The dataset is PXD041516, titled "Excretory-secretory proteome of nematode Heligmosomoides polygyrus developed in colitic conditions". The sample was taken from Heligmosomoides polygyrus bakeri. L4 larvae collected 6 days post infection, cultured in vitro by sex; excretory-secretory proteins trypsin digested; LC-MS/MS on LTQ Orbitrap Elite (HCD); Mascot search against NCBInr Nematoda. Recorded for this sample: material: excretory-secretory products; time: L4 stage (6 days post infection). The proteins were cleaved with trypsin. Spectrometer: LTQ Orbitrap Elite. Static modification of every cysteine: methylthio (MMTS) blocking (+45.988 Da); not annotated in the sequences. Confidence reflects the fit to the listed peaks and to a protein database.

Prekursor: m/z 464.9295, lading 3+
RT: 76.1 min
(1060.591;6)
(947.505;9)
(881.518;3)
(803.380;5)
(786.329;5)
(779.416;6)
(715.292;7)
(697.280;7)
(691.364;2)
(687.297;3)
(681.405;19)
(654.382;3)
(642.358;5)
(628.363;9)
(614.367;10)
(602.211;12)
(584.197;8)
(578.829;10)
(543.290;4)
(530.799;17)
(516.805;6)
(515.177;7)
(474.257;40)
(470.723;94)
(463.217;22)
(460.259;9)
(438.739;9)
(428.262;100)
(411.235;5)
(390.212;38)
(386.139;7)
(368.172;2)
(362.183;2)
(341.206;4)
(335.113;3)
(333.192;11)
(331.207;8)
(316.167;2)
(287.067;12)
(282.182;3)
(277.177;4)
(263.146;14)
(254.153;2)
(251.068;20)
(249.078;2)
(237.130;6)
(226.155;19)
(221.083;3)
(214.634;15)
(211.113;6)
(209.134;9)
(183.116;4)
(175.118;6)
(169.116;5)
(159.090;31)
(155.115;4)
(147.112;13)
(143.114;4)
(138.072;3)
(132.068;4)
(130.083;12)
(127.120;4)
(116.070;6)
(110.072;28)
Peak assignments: Imm-H at 110.072 | y1 at 147.112 | Imm-W at 159.090 | internal PAL at 282.182 | y2-NH3 at 316.167 | y2 at 333.192 | b7²⁺ at 390.212 | internal TRGL at 428.262 | b8²⁺ at 438.739 | b9²⁺ at 474.257 | b10²⁺ at 530.799 | y10²⁺ at 578.829 | y5 at 614.367 | y11²⁺ at 628.363 | b7 at 779.416 | b9 at 947.505 | b10 at 1060.591
Call: HVTRGLDPALWK (confidence 99%)
Molecular formula: C64H101N19O16
Precursor mass error: -0.5 ppm
Cleavages seen: 7 of 11
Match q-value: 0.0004
Precursor neutral mass: 1391.767 Da